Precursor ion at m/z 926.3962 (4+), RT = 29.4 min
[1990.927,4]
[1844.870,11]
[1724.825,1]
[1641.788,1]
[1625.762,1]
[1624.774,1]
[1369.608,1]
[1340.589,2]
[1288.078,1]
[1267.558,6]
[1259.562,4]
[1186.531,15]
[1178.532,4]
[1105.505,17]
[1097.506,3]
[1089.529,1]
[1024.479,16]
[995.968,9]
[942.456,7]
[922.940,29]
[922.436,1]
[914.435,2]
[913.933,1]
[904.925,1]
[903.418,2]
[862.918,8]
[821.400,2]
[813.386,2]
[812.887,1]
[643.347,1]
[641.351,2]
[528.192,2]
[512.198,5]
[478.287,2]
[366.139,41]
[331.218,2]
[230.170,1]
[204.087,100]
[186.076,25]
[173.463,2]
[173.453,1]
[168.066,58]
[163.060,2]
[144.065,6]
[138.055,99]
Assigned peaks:
138.055  oxonium HexNAc fragment
144.065  oxonium HexNAc fragment
168.066  oxonium HexNAc-2H2O
186.076  oxonium HexNAc-H2O
204.087  oxonium HexNAc
230.170  cleaved tag
331.218  b1
366.139  oxonium HexHexNAc
478.287  b2
512.198  oxonium HexHexNAcFuc
528.192  oxonium Hex2HexNAc
641.351  b3
821.400  Y0++
922.940  Y1++
942.456  b5
995.968  Y1+Fuc++
1024.479  Y2++
1089.529  b6
1097.506  Y2+Fuc++
1105.505  Y3++
1186.531  Y4++
1267.558  Y5++
1641.788  Y0
1844.870  Y1
1990.927  Y1+Fuc
Suggested sequence: [TMT6plex]-TFYWDFYTNR, glycosylated (about 2061 Da of glycan, composition uncertain)
Confidence: 0.90
Observed mass: 3701.556 Da

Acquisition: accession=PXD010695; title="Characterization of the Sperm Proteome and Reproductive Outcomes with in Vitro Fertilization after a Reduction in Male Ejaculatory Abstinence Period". Taxon: Homo sapiens. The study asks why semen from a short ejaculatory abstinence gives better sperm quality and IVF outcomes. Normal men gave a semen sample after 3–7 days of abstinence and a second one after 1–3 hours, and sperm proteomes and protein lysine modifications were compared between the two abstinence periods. Sample conditions: material: sperm from semen; clinical group: normal. Protease used: trypsin. How were the spectra acquired? On Orbitrap Fusion, using HCD.